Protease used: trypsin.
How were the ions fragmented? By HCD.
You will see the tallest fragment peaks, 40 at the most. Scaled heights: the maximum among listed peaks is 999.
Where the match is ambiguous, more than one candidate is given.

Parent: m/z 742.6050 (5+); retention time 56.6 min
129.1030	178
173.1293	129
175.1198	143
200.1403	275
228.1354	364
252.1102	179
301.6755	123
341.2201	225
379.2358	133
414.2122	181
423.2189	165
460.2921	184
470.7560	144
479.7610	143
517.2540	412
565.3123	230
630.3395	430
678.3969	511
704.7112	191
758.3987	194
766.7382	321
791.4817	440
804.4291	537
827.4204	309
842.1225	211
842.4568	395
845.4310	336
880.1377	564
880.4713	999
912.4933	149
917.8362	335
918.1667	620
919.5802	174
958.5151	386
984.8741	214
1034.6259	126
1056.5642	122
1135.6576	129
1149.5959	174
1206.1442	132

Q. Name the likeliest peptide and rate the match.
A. GGHPPAIQSLINLLADNRYLTAEETDKIINYLR
Match confidence: 99%

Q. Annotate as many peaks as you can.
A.
175.12,y1
565.31,y4
678.40,y5
791.48,y6
919.58,y7
460.29,y7++
1135.66,y9
1056.56,y17++
704.71,y17+++
1149.60,y19++
766.74,y19+++
1206.14,y20++
804.43,y20+++
842.12,y21+++
880.14,y22+++
917.84,y23+++
252.11,b3
517.25,b6
630.34,b7
758.40,b8
845.43,b9
423.22,b9++
958.52,b10
479.76,b10++
912.49,y15-H2O++
827.42,b9-H2O
414.21,b9-H2O++
470.76,b10-H2O++
200.14,internal IN-CO
228.14,internal IN
341.22,internal LIN
379.24,internal PPAI
842.46,y21+++ 13C
880.47,y22+++ 13C
918.17,y23+++ 13C

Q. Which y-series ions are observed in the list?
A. y1, y4, y5, y6, y7, y9, y17, y19, y20, y21, y22 and y23.

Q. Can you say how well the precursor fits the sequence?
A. The deviation from the calculated m/z of 742.6000 is +6.8 ppm.

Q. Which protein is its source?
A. Nuclear receptor coactivator 5 (NCOA5, Q9HCD5), residues 336 to 368.